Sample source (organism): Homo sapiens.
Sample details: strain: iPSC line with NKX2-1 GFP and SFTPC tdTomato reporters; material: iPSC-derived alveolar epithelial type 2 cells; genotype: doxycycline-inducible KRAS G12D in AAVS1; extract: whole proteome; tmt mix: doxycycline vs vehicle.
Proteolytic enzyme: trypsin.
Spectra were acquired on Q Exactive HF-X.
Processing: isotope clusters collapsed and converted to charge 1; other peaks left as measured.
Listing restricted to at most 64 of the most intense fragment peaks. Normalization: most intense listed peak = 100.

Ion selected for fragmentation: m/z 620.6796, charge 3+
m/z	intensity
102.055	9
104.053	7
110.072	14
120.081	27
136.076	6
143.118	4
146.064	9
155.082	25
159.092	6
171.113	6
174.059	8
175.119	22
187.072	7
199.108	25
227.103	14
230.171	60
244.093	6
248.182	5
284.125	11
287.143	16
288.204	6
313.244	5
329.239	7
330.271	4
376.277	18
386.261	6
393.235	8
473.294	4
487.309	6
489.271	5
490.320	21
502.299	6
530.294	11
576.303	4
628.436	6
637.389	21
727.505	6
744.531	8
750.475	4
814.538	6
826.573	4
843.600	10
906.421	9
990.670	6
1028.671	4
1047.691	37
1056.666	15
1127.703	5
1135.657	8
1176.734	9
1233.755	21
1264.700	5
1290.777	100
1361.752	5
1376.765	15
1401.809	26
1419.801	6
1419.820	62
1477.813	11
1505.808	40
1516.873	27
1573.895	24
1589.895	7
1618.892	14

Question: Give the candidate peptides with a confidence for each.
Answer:
1) (ac)-MLGPEGGEGFVVK(tmt)LR | high, 99%

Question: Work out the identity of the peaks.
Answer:
102.055  Imm-E
104.053  Imm-M
120.081  Imm-F
143.118  internal-LG-CO
146.064  a1
155.082  internal-GP
171.113  internal-LG
174.059  b1
175.119  y1
187.072  internal-EG
199.108  internal-PE-CO
227.103  internal-PE
230.171  intact tag
244.093  internal-EGG
284.125  internal-GPE
287.143  b2
288.204  y2
628.436  y3-NH3
727.505  y4-NH3
744.531  y4
826.573  y5-NH3
843.600  y5
990.670  y6
1047.691  y7
1176.734  y8
1233.755  y9
1290.777  y10
1401.809  y11-H2O
1419.820  y11
1516.873  y12
1573.895  y13